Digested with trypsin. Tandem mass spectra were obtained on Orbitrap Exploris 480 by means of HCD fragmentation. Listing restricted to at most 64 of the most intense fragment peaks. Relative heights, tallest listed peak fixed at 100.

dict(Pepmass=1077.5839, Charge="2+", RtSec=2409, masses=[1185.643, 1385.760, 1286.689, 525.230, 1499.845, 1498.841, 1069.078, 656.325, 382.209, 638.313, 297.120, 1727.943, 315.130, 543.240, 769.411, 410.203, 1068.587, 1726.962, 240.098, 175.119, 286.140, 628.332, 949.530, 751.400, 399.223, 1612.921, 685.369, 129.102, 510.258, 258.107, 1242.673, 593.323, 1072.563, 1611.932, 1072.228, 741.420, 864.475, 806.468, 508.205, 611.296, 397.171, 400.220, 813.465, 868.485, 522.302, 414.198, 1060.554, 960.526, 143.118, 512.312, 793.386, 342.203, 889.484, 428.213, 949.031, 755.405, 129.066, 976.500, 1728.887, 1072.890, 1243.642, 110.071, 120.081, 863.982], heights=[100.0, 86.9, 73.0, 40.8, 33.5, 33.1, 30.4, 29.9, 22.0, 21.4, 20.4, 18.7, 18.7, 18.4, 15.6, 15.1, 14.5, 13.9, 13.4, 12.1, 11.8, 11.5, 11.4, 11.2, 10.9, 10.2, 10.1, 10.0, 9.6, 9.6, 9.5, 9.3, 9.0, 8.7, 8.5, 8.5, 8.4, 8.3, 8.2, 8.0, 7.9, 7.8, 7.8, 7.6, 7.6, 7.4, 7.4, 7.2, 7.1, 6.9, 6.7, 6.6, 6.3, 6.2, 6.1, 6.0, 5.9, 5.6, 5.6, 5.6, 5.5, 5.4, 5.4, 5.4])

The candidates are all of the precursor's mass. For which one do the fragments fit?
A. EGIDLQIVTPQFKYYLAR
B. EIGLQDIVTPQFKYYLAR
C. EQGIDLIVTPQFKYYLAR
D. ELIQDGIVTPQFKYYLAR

C fits best.

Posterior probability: 99%
Fragment annotation:
120.081	Imm-F
175.119	y1
240.098	b2-H2O
258.107	b2
286.140	int. GID
297.120	b3-H2O
315.130	b3
342.203	int. IDL
399.223	int. GIDL
400.220	a4
410.203	b4-H2O
414.198	int. QGID
428.213	b4
522.302	y4
525.230	b5-H2O
543.240	b5
593.323	y9++
628.332	a6
638.313	b6-H2O
656.325	b6
685.369	y5
741.420	y12-NH3++
751.400	b7-H2O
769.411	b7
806.468	y13++
813.465	y6
863.982	y14++
868.485	b8
949.031	y16++
949.530	y16++ isotope
960.526	y7
1068.587	precursor-H2O++
1069.078	precursor-NH3++
1185.643	y9
1286.689	y10
1385.760	y11
1498.841	y12
1499.845	y12 isotope
1611.932	y13
1726.962	y14